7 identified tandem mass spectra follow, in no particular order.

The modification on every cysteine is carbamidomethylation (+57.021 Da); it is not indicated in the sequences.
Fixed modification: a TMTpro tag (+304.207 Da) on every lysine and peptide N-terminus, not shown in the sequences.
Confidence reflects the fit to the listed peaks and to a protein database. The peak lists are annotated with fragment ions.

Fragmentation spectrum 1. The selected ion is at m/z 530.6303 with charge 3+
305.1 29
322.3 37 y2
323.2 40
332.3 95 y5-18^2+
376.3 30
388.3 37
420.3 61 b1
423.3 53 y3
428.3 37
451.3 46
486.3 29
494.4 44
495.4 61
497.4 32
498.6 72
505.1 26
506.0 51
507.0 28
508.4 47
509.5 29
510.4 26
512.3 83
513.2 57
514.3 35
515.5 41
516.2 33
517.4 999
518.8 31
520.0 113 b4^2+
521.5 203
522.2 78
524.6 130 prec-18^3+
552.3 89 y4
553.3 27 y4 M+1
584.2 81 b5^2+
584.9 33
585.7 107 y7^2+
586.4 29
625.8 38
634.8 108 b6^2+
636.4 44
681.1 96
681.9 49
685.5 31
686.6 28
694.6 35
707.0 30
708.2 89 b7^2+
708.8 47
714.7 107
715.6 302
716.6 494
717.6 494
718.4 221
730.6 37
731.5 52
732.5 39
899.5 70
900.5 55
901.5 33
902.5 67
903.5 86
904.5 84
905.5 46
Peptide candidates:
#1 DKGEETFR | highly likely
Taxon: Homo sapiens | Observed mass: 1588.869 Da

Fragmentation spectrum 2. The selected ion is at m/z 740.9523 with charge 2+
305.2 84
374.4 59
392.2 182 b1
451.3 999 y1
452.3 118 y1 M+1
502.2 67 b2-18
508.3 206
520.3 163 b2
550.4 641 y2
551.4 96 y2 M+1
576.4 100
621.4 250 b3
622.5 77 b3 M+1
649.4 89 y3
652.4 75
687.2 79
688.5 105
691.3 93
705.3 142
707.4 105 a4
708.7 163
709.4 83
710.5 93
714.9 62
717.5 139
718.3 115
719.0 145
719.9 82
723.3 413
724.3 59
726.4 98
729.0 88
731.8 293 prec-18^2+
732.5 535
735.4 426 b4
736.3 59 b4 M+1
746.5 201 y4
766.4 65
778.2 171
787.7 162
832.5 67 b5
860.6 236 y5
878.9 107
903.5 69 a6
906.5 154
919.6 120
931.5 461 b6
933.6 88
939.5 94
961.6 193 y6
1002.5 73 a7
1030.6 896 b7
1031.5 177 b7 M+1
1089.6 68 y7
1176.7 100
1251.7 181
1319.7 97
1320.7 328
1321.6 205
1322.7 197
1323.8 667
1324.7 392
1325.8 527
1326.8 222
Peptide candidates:
#1 SQTNPVVK | almost certain
Taxon: Homo sapiens | Observed mass: 1479.890 Da

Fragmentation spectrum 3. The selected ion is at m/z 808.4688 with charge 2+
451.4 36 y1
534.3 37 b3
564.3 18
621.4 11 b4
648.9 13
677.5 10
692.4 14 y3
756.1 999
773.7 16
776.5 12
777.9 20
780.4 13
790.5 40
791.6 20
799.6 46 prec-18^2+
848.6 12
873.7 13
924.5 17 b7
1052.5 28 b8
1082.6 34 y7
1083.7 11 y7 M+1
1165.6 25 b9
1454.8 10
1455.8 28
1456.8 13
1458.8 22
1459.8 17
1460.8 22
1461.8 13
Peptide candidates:
#1 GGDSFGVQIK | highly likely
Taxon: Homo sapiens | Observed mass: 1614.923 Da

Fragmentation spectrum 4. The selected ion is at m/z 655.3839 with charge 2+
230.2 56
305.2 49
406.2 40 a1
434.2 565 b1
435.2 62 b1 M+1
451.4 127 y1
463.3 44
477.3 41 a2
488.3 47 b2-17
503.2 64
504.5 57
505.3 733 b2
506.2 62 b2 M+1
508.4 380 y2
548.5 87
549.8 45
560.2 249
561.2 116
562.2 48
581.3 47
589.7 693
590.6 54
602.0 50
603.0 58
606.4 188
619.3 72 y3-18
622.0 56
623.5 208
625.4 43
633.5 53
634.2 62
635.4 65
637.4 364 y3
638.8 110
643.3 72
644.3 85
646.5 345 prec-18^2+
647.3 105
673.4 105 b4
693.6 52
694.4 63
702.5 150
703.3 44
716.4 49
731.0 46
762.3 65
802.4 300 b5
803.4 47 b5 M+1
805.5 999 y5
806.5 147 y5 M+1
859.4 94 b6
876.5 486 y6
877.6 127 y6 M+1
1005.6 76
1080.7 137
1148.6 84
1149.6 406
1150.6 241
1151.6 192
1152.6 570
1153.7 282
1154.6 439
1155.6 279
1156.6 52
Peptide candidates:
#1 EAPAEGK | almost certain
Taxon: Homo sapiens | Observed mass: 1308.753 Da

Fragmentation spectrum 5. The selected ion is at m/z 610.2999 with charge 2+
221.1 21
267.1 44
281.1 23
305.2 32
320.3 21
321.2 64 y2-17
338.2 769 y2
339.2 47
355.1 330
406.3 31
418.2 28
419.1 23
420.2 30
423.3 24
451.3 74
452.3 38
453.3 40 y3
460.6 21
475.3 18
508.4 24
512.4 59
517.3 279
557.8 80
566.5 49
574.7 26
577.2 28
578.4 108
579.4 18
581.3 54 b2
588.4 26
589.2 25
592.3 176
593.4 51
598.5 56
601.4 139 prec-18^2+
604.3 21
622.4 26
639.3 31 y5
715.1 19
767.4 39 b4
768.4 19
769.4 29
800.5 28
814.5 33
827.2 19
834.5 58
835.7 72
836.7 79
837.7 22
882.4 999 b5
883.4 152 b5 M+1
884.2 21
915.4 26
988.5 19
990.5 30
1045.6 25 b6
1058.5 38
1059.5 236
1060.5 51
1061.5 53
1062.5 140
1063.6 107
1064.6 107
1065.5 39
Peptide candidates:
#1 FEGEDYR | highly likely
Observed mass: 1218.585 Da

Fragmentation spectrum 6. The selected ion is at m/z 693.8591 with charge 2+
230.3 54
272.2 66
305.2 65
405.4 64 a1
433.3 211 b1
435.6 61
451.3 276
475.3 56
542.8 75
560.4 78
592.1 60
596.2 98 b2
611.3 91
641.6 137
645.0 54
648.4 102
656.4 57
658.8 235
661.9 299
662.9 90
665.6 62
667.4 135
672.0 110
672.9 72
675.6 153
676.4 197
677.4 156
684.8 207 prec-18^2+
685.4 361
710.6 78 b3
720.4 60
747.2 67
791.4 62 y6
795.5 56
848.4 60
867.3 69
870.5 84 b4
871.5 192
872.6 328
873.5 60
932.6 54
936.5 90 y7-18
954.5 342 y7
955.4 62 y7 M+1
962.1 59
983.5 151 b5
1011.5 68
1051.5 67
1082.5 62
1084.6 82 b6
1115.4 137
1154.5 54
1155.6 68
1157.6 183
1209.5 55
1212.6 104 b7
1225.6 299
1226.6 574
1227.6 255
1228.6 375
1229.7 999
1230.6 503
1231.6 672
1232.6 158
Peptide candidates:
#1 QYNCLTQR | almost certain
Taxon: Homo sapiens | Observed mass: 1385.704 Da

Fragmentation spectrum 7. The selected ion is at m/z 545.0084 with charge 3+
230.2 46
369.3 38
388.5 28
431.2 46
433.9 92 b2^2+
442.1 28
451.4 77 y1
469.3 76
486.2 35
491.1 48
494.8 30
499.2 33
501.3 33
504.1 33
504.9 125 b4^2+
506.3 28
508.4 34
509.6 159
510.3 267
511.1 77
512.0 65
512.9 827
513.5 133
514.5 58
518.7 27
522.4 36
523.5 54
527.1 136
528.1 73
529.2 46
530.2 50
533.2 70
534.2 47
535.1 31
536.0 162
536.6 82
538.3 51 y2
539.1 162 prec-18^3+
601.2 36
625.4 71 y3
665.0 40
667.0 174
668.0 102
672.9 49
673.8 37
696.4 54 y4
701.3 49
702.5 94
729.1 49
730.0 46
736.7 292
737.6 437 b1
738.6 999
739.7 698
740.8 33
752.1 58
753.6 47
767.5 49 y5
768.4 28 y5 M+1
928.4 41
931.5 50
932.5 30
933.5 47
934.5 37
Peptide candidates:
#1 KEAASSK | highly likely
Taxon: Homo sapiens | Observed mass: 1632.003 Da

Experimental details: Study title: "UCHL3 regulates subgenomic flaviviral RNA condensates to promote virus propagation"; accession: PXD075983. Species of origin: Homo sapiens. Biotin-labelled proteins captured on streptavidin magnetic beads, eluted by boiling, digested, TMT labelled, peptides fractionated; LC-MS/MS on Q Exactive Orbitrap. The sample: strain: HEK293; material: streptavidin pulldown of cell lysate; extract: biotinylated proteins (BASU proximity labelling, streptavidin enrichment); mixed conditions: ZIKV sfRNA-BoxB or control RNA motif, Zika virus or mock infection. For digestion, trypsin was used. Instrument: Q Exactive HF (fragmentation by CID). Fragment m/z values are accurate only to about 0.5.